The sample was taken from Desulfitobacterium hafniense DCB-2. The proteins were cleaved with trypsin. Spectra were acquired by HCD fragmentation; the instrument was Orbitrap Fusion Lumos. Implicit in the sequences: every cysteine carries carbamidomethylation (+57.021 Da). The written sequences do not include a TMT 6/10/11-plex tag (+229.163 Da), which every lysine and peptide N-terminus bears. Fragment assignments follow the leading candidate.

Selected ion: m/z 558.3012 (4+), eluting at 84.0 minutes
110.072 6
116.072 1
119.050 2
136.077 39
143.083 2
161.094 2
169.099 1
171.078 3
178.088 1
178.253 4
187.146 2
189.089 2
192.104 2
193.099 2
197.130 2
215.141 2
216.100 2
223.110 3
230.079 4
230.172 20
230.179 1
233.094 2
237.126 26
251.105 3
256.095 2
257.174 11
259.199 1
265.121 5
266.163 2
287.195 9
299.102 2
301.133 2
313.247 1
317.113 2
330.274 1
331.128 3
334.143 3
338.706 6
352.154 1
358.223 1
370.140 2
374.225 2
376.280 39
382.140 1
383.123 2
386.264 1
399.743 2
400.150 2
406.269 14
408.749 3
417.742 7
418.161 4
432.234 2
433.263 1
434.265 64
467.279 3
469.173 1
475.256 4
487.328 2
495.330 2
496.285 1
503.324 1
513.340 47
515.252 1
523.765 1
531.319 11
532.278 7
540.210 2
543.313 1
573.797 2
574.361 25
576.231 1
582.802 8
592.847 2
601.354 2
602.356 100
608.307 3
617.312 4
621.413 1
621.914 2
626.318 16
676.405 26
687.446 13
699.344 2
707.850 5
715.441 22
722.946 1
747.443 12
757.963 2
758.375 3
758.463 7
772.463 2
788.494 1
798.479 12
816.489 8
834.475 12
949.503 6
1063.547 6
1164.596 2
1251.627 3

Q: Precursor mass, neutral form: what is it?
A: From (m/z − 1.00728) × 4 we get 2229.176 Da.

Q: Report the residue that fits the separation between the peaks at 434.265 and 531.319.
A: They sit 97.054 apart, and that matches proline (P) (residue mass 97.053).

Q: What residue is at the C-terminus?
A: Lysine (K)

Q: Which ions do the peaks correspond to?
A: {"376.280": "y1 +K", "513.340": "y2 +H", "257.174": "y2++", "676.405": "y3 +Y", "338.706": "y3++", "747.443": "y4 +A", "374.225": "y4++", "834.475": "y5 +S", "417.742": "y5++", "949.503": "y6 +D", "475.256": "y6++", "1063.547": "y7 +N", "532.278": "y7++", "1164.596": "y8 +T", "582.802": "y8++", "1251.627": "y9 +S", "626.318": "y9++", "707.850": "y10++ +Y", "758.375": "y11++ +T", "287.195": "b1 +G", "434.265": "b2 +F", "531.319": "b3 +P", "602.356": "b4 +A", "715.441": "b5 +I", "816.489": "b6 +T", "495.330": "y2-H2O", "523.765": "y7-NH3++", "573.797": "y8-H2O++", "617.312": "y9-H2O++", "699.344": "y10-NH3++", "798.479": "b6-H2O", "259.199": "a1", "406.269": "a2", "503.324": "a3", "574.361": "a4", "687.446": "a5", "788.494": "a6", "161.094": "internal ST-CO", "169.099": "internal PA", "171.078": "internal ST-H2O", "187.146": "internal IT-CO", "189.089": "internal ST", "197.130": "internal IT-H2O", "215.141": "internal IT", "216.100": "internal TN", "223.110": "internal YS-CO", "230.079": "internal ND", "233.094": "internal YS-H2O", "237.126": "internal TY-CO", "251.105": "internal YS", "265.121": "internal TY", "299.102": "internal NDS-H2O", "301.133": "internal YH", "317.113": "internal NDS", "331.128": "internal TND", "334.143": "internal TYS-H2O", "352.154": "internal TYS", "418.161": "internal STND", "110.072": "immonium H", "136.077": "immonium Y", "230.172": "whole tag"}

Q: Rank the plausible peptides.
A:
- GFPAITYSTNDSAYHK (prob. 99%)

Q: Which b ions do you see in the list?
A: b1, b2, b3, b4, b5 and b6.

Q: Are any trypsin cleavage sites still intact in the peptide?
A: There are none.

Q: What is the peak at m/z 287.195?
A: At m/z 287.195 the ion is b1, which denotes the first residue (G), charge 1+.

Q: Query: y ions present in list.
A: y1, y2, y3, y4, y5, y6, y7, y8, y9, y10 and y11.